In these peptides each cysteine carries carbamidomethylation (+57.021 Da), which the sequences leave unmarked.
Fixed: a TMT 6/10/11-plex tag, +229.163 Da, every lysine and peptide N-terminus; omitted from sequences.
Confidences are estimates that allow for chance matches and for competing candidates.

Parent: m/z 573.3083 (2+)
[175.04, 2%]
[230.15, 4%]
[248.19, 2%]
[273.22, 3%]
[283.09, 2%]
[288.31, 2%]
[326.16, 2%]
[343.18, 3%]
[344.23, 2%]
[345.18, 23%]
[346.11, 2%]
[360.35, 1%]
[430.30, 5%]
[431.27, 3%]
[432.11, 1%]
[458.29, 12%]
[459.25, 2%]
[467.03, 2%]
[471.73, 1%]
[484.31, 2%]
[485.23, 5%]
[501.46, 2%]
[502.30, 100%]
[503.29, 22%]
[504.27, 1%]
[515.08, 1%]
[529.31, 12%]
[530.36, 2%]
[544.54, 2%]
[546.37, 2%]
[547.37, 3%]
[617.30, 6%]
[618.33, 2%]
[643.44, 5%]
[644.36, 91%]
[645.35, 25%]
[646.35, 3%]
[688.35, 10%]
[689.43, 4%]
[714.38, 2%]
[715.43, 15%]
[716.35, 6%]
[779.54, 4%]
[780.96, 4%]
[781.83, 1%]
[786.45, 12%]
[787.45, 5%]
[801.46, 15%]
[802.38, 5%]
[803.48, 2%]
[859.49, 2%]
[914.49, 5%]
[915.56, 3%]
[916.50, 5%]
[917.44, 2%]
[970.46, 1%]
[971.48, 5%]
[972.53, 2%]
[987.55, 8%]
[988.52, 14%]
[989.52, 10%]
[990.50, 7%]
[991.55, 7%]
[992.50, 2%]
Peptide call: DIADAAQGR
ID confidence: 99%
Mods: only the fixed ones
Elemental formula: C44[13C]4H81N14[15N]O17
Theoretical neutral mass: 1144.6039 Da
Share of listed intensity explained: 78%
Protein: Mg-protoporphyrin IX chelatase (PECAL_2P21940, A0A8J2X0B4)
Residues: 734-742
Observed mass: 1144.602 Da
Peak assignments:
[175.04, 2%] y1
[230.15, 4%] n/a
[248.19, 2%] n/a
[273.22, 3%] n/a
[283.09, 2%] n/a
[288.31, 2%] n/a
[326.16, 2%] n/a
[343.18, 3%] y3-NH3
[344.23, 2%] n/a
[345.18, 23%] b1
[346.11, 2%] n/a
[360.35, 1%] n/a
[430.30, 5%] a2
[431.27, 3%] n/a
[432.11, 1%] n/a
[458.29, 12%] b2
[459.25, 2%] b2 iso1
[467.03, 2%] n/a
[471.73, 1%] n/a
[484.31, 2%] n/a
[485.23, 5%] y5-NH3
[501.46, 2%] a3
[502.30, 100%] y5
[503.29, 22%] y5 iso1
[504.27, 1%] n/a
[515.08, 1%] n/a
[529.31, 12%] b3
[530.36, 2%] b3 iso1
[544.54, 2%] n/a
[546.37, 2%] n/a
[547.37, 3%] n/a
[617.30, 6%] y6
[618.33, 2%] y6 iso1
[643.44, 5%] n/a
[644.36, 91%] b4
[645.35, 25%] b4 iso1
[646.35, 3%] n/a
[688.35, 10%] y7
[689.43, 4%] y7 iso1
[714.38, 2%] n/a
[715.43, 15%] b5
[716.35, 6%] b5 iso1
[779.54, 4%] n/a
[780.96, 4%] n/a
[781.83, 1%] n/a
[786.45, 12%] b6
[787.45, 5%] b6 iso1
[801.46, 15%] y8
[802.38, 5%] y8 iso1
[803.48, 2%] n/a
[859.49, 2%] n/a
[914.49, 5%] b7
[915.56, 3%] b7 iso1
[916.50, 5%] n/a
[917.44, 2%] n/a
[970.46, 1%] n/a
[971.48, 5%] b8
[972.53, 2%] b8 iso1
[987.55, 8%] n/a
[988.52, 14%] n/a
[989.52, 10%] n/a
[990.50, 7%] n/a
[991.55, 7%] n/a
[992.50, 2%] n/a

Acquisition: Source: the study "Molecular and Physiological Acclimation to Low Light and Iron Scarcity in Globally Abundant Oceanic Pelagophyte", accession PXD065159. Sample species: Pelagomonas calceolata. Recorded for this sample: strain: CCMP1756; material: cells; medium: Aquil synthetic seawater; mixed conditions: iron replete, deplete and resupply at high and low light, day and night, plus pooled reference; fraction: 9. Digestion of the proteins employed trypsin. Acquisition details: instrument LTQ Orbitrap Velos, fragmentation CID. Expect fragment mass errors of up to 0.5 m/z.